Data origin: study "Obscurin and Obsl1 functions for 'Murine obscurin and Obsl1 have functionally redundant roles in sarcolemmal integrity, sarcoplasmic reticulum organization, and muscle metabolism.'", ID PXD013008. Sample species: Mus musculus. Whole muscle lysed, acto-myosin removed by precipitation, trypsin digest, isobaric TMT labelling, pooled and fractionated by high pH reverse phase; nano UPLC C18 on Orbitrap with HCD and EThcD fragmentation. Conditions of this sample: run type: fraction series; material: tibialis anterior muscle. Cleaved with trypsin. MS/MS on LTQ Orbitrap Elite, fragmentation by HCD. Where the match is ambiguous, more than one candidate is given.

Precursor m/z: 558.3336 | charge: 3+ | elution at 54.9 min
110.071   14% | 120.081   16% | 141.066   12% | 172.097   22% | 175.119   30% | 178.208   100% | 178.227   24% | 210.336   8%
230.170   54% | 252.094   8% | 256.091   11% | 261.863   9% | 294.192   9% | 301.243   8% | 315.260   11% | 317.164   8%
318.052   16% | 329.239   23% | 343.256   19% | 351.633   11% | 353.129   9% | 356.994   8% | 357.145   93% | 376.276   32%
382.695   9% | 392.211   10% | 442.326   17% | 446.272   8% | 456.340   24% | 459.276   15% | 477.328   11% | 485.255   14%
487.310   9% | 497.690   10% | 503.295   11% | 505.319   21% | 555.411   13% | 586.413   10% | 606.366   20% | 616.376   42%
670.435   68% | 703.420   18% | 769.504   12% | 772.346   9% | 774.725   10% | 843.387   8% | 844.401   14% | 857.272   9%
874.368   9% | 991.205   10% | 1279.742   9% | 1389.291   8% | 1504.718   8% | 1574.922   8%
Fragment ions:
376.276	y1 +K(tmt)
505.319	y2 +E
606.366	y3 +T
703.420	y4 +P
343.256	b1 +(tmt)-I
456.340	b2 +L
555.411	b3 +V
670.435	b4 +D
769.504	b5 +V
487.310	y2-H2O
315.260	a1
230.170	tag ion
Proposed sequence: (tmt)-ILVDVSNPTEK(tmt)
Posterior probability: 99%
Modified residues: a TMT 6/10/11-plex tag on the N-terminus and a TMT 6/10/11-plex tag on K11 | Calculated mass: 1671.9813 Da | Cleavages seen: 9 of 10 | Protein match: Metalloreductase STEAP3 (Steap3, Q8CI59) | Residues: 110-120 | Organism: Mus musculus | Neutral mass: 1671.979 Da